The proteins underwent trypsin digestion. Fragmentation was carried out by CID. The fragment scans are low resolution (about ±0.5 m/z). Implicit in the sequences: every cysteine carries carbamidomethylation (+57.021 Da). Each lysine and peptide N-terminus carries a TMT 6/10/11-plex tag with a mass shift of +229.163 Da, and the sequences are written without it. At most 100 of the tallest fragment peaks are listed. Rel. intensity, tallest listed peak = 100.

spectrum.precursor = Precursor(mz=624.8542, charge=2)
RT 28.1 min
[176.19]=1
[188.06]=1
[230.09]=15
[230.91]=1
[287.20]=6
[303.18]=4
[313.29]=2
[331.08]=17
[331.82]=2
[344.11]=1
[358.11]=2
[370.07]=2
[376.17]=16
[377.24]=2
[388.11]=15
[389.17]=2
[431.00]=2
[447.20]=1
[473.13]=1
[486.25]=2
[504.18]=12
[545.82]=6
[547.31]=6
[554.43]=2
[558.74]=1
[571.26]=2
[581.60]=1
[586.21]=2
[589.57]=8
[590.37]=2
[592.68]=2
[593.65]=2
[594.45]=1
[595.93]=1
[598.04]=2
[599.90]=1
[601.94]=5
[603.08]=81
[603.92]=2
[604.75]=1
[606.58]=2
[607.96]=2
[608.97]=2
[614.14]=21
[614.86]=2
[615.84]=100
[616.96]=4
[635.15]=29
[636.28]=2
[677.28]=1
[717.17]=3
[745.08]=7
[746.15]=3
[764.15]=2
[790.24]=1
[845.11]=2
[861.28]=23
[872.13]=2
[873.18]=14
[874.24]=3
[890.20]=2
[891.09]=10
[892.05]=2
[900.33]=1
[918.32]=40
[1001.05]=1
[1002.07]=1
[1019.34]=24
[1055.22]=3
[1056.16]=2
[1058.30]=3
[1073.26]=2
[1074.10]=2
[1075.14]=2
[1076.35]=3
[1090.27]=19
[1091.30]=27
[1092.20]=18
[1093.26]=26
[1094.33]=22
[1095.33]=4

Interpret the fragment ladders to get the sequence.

The precursor at m/z 624.8542, charge 2+, has a neutral mass of 1247.694 Da.

Start at 19.018 (water plus a proton) and follow the y series from the C-terminus:
y1 376.17: +357.15 = K(+229.16)
y2 504.18: +128.01 = Q
y3 635.15: +130.97 = M
y4 764.15: +129.00 = E
y5 861.28: +97.13 = P
y6 918.32: +57.04 = G
Between the last y ion and the whole peptide (MH+): 330.38 = T with the terminal +229.16

b ions in order from the N-terminus, measured from a proton (1.007):
b1 331.08: +330.07 = T with the terminal +229.16
b2 388.11: +57.03 = G
b4 614.14: +226.03 = maybe E + P, or L/I + L/I; order not shown
b5 745.08: +130.94 = M
b6 873.18: +128.10 = Q
Subtracting water and the last b ion from MH+: 357.51 = K(+229.16)

The matching sequence is TGPEMQK, which has a calculated mass of 1247.695 Da.

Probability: 99%
Peaks accounted for: y1 = 376.17, y2 = 504.18, y3 = 635.15, y4 = 764.15, y5 = 861.28, y6 = 918.32, b1 = 331.08, b2 = 388.11, b4 = 614.14, b5 = 745.08, b6 = 873.18, y1-H2O = 358.11, a1 = 303.18, a4 = 586.21, a5 = 717.17, parent-H2O^2+ = 615.84, y1 isotope = 377.24, b2 isotope = 389.17, y3 isotope = 636.28, b6 isotope = 874.24